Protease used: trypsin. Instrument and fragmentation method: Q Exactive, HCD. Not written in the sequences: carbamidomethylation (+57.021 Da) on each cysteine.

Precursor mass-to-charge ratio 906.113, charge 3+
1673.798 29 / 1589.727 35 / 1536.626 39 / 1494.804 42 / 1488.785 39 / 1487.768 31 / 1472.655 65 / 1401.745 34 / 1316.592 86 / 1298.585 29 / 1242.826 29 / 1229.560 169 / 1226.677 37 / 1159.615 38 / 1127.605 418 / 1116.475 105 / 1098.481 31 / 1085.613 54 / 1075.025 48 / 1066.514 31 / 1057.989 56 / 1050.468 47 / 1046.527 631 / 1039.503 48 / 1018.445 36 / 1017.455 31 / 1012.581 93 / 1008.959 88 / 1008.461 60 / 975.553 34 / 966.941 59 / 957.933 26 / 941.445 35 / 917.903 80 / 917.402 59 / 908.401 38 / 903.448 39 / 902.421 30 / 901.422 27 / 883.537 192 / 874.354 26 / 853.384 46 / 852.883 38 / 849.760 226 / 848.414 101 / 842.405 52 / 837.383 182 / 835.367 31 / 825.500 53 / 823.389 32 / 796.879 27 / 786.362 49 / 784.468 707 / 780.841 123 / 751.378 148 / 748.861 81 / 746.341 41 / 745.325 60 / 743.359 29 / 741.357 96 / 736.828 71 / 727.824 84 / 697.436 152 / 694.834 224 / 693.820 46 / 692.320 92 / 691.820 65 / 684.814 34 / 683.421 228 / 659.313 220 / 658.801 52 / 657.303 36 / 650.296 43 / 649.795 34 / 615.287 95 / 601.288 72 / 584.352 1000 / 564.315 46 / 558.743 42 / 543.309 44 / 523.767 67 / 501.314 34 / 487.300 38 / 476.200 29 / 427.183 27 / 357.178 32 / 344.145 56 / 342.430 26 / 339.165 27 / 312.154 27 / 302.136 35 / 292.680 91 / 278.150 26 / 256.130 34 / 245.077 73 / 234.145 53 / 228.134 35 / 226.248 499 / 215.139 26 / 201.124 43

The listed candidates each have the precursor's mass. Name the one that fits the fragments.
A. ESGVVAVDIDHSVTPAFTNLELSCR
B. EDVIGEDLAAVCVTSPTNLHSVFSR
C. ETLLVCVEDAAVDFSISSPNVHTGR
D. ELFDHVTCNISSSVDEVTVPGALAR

ELFDHVTCNISSSVDEVTVPGALAR, candidate D.

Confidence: 99%
Annotation:
487.300 y(5)
584.352 y(6)
292.680 y(6)(2+)
683.421 y(7)
784.468 y(8)
883.537 y(9)
1012.581 y(10)
1127.605 y(11)
1226.677 y(12)
1487.768 y(15)
741.357 b(6)
842.405 b(7)
1116.475 b(9)
558.743 b(9)(2+)
1229.560 b(10)
615.287 b(10)(2+)
1316.592 b(11)
658.801 b(11)(2+)
1589.727 b(14)
852.883 b(15)(2+)
917.402 b(16)(2+)
966.941 b(17)(2+)
1017.455 b(18)(2+)
1298.585 b(11)-H2O
649.795 b(11)-H2O(2+)
1472.655 b(13)-H2O
736.828 b(13)-H2O(2+)
786.362 b(14)-H2O(2+)
908.401 b(16)-H2O(2+)
957.933 b(17)-H2O(2+)
1008.461 b(18)-H2O(2+)
1057.989 b(19)-H2O(2+)
215.139 a(2)
201.124 internal-VT
228.134 internal-NI
245.077 internal-DE
302.136 internal-SVD
344.145 internal-VDE
650.296 b(11)-H2O(2+) 13C
853.384 b(15)(2+) 13C
917.903 b(16)(2+) 13C
1008.959 b(18)-H2O(2+) 13C